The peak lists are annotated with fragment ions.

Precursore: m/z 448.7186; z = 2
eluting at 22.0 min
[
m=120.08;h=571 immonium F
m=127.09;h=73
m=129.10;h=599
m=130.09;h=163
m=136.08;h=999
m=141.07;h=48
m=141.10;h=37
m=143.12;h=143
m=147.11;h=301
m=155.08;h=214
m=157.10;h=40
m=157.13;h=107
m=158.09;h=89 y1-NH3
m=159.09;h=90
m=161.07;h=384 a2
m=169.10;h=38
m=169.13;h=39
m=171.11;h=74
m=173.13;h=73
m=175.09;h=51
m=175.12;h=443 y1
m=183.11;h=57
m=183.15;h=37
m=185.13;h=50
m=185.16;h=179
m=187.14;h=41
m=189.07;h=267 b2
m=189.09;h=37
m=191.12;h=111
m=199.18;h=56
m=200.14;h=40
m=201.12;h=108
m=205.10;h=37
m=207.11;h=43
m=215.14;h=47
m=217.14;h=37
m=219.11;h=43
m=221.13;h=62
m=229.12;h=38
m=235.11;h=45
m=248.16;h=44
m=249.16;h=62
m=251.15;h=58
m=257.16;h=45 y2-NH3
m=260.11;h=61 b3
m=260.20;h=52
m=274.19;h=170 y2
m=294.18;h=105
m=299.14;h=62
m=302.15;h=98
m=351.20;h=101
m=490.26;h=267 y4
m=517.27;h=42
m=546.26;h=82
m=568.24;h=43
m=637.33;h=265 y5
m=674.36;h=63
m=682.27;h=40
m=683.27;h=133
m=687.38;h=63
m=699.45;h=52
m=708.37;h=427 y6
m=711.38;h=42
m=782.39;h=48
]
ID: GMAFSEVR
P(correct): 99%
Calculated mass: 895.4222 Da
Intensity explained: 36%
Bond coverage: 5 of 7
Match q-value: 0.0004
Observed mass: 895.423 Da
Residues whose order the peaks leave open: G1-M2, S5-E6

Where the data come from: The peptides result from digestion with trypsin. Spectra were recorded on Q Exactive HF using HCD fragmentation.